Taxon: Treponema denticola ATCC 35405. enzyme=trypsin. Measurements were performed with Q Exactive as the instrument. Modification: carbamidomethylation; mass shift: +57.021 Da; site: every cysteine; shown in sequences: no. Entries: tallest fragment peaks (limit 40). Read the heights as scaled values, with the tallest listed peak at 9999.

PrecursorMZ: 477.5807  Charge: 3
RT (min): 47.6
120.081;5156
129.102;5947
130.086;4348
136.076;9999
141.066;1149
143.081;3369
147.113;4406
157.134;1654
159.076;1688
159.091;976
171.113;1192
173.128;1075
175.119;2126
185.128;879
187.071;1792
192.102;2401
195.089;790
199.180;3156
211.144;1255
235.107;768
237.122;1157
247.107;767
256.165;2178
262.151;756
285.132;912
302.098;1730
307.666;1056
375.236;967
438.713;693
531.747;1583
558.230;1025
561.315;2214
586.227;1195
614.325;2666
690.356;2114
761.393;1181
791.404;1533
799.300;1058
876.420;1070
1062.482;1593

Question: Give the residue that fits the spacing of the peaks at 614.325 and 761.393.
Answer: They sit 147.068 apart, and that matches phenylalanine (F) (residue mass 147.068).

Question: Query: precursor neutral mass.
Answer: 1429.720 Da, found by subtracting 1.00728 from the m/z and multiplying the difference by 3.

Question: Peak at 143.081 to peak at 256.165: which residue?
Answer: The interval measures 113.084 and matches leucine or isoleucine (L/I), residue mass 113.084.

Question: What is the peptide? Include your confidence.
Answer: AALLGEDFHGSSVK [0.99]

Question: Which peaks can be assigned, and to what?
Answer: 120.081 (immonium F); 129.102 (y_1-H2O); 130.086 (y_1-NH3); 143.081 (b_2); 147.113 (y_1); 256.165 (b_3); 302.098 (internal GED); 307.666 (y_6(2+)); 438.713 (y_8(2+)); 531.747 (y_10(2+)); 614.325 (y_6); 761.393 (y_7); 876.420 (y_8); 1062.482 (y_10)

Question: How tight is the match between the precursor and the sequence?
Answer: The error is +0.1 ppm, given a calculated m/z of 477.5807.

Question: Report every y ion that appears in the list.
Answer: y1, y6, y7, y8 and y10.

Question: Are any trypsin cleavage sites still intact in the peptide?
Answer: No missed cleavages.

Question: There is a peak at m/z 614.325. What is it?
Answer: m/z 614.325 is assigned as y_6, that is, the last 6 residues (HGSSVK), charge 1+.